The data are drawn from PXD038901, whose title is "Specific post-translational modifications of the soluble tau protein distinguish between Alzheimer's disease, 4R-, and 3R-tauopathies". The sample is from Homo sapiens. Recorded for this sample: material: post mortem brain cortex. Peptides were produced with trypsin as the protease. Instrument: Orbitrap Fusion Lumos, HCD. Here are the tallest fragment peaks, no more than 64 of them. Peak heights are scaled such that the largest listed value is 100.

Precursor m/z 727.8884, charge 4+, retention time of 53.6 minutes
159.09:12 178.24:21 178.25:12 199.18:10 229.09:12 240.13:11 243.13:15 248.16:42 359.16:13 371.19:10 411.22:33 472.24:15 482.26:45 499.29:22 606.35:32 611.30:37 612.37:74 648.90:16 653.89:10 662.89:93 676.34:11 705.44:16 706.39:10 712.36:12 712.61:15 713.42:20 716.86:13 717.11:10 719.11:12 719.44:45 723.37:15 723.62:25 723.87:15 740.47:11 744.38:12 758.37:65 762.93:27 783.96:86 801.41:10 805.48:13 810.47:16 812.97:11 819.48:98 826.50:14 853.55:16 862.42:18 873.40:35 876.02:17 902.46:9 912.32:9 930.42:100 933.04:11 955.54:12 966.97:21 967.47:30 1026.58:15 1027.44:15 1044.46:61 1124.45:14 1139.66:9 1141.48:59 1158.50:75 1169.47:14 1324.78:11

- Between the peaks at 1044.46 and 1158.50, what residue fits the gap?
  The spacing of 114.04 matches asparagine (N), whose residue mass is 114.04.

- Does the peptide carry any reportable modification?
  None to report.

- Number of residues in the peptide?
  It has 25 residues.

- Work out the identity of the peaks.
  248.16: y2 | 411.22: y3 | 482.26: y4 | 611.30: y5 | 758.37: y6 | 873.40: y7 | 930.42: y8 | 1044.46: y9 | 1158.50: y10 | 499.29: b4 | 612.37: b5 | 740.47: b6 | 853.55: b7 | 606.35: b10²⁺ | 1324.78: b11 | 662.89: b11²⁺ | 719.44: b12²⁺ | 783.96: b13²⁺ | 819.48: b14²⁺ | 876.02: b15²⁺ | 933.04: b16²⁺ | 1027.44: y9-NH3 | 1141.48: y10-NH3 | 240.13: b2-NH3 | 653.89: b11-H2O²⁺ | 810.47: b14-H2O²⁺ | 229.09: int NN | 243.13: int EI | 359.16: int TEQ | 371.19: int QEI | 472.24: int ITEQ

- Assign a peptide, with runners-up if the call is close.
  KQEIIKITEQLIEAINNGDFEAYTK - 99%

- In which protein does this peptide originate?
  Calcium/calmodulin-dependent protein kinase type II subunit gamma (CAMK2G, Q13555), residues 427 to 451.

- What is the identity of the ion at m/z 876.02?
  m/z 876.02 is identified as b15²⁺, representing the first 15 residues (KQEIIKITEQLIEAI), charge 2+.